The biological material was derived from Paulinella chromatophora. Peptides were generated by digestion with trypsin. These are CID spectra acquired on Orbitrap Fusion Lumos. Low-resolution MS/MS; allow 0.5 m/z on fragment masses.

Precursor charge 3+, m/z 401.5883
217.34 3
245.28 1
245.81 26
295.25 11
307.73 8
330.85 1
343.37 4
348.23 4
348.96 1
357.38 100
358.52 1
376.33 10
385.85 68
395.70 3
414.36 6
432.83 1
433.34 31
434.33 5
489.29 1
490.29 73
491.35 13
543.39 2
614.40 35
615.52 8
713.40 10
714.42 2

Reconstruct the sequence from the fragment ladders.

The precursor at m/z 401.5883 with charge 3+ has a neutral mass of 1201.743 Da.

Start at 19.018 (water plus a proton) and follow the y series from the C-terminus:
y1 376.33: +357.31 = K(+229.16)
y2 433.34: +57.01 = G
y3 490.29: +56.95 = G
What is left from the last y ion to MH+: 712.46 = a gap that this step does not resolve

Take a proton (1.007) as the start and read the b series from the N-terminus:
b2 414.36: +413.35 = a gap consistent with A + L/I, or P + S, after taking off the terminal +229.16
b3 543.39: +129.03 = E
b4 614.40: +71.01 = A
b5 713.40: +99.00 = V
Mass difference, last b ion to MH+ minus H2O: 471.34 = a gap consistent with K(+229.16) + N

These singly charged ions give only part of the sequence: [413.35 Da]EAVGGK[TMT6plex].

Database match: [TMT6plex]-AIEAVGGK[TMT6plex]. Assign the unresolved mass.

413.35: [TMT6plex]-AI, 413.284 by calculation
Whole peptide: calculated 1201.744 Da, measured 1201.743.

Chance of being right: 0.99
Interpreted peaks:
mz,ion
217.34,y2(2+)
245.81,y3(2+)
295.25,y4(2+)
307.73,b4(2+)
348.23,b5-H2O(2+)
357.38,b5(2+)
376.33,y1
385.85,b6(2+)
414.36,b2
433.34,y2
434.33,y2 iso1
490.29,y3
491.35,y3 iso1
543.39,b3
614.40,b4
615.52,b4 iso1
713.40,b5
714.42,b5 iso1